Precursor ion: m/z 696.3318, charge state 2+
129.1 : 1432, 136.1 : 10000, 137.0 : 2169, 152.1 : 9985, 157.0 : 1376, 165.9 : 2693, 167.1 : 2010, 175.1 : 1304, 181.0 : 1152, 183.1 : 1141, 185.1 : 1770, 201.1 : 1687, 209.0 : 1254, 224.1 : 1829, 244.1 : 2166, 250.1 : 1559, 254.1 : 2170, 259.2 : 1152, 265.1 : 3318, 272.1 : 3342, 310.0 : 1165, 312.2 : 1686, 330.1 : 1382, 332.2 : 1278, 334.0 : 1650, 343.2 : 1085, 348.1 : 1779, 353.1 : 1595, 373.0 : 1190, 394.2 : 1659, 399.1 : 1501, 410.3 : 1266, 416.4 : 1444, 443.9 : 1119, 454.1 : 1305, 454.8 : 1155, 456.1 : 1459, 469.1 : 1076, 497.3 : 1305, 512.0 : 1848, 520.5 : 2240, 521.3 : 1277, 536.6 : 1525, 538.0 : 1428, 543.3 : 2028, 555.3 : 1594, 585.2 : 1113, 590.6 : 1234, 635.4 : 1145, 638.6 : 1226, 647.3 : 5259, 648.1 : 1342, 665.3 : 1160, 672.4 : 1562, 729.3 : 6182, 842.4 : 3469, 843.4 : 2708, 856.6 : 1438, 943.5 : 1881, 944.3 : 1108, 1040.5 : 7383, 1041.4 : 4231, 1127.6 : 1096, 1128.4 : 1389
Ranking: {"S[Phospho]PSPTLGESLAPR": 0.65, "SPS[Phospho]PTLGESLAPR": 0.35}
The doubt is over which residue is modified.
Taxon: Mus musculus
Assignments for the leading candidate:
129.1 : 1432 = ?, 136.1 : 10000 = ?, 137.0 : 2169 = ?, 152.1 : 9985 = ?, 157.0 : 1376 = y1-H2O, 165.9 : 2693 = ?, 167.1 : 2010 = ?, 175.1 : 1304 = y1, 181.0 : 1152 = ?, 183.1 : 1141 = ?, 185.1 : 1770 = ?, 201.1 : 1687 = ?, 209.0 : 1254 = ?, 224.1 : 1829 = ?, 244.1 : 2166 = ?, 250.1 : 1559 = ?, 254.1 : 2170 = b3-H3PO4 or y2-H2O, 259.2 : 1152 = ?, 265.1 : 3318 = b2, 272.1 : 3342 = y2, 310.0 : 1165 = ?, 312.2 : 1686 = ?, 330.1 : 1382 = ?, 332.2 : 1278 = ?, 334.0 : 1650 = b3-H2O, 343.2 : 1085 = y3, 348.1 : 1779 = ?, 353.1 : 1595 = ?, 373.0 : 1190 = ?, 394.2 : 1659 = ?, 399.1 : 1501 = ?, 410.3 : 1266 = ?, 416.4 : 1444 = ?, 443.9 : 1119 = ?, 454.1 : 1305 = ?, 454.8 : 1155 = ?, 456.1 : 1459 = ?, 469.1 : 1076 = ?, 497.3 : 1305 = ?, 512.0 : 1848 = ?, 520.5 : 2240 = ?, 521.3 : 1277 = ?, 536.6 : 1525 = ?, 538.0 : 1428 = ?, 543.3 : 2028 = y5, 555.3 : 1594 = ?, 585.2 : 1113 = ?, 590.6 : 1234 = ?, 635.4 : 1145 = ?, 638.6 : 1226 = ?, 647.3 : 5259 = parent-H3PO4++, 648.1 : 1342 = ?, 665.3 : 1160 = ?, 672.4 : 1562 = y6, 729.3 : 6182 = y7, 842.4 : 3469 = y8, 843.4 : 2708 = ?, 856.6 : 1438 = ?, 943.5 : 1881 = y9, 944.3 : 1108 = y9 13C, 1040.5 : 7383 = y10, 1041.4 : 4231 = y10 13C, 1127.6 : 1096 = y11, 1128.4 : 1389 = ?

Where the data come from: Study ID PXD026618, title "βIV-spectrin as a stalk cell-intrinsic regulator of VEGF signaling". Biological source: Mus musculus. Sample conditions: material: endothelial cells; extract: phosphopeptide enrichment, TiO2. Analysis was carried out on Orbitrap Fusion Lumos. Fragments were measured at unit resolution, so match them within 0.5 m/z.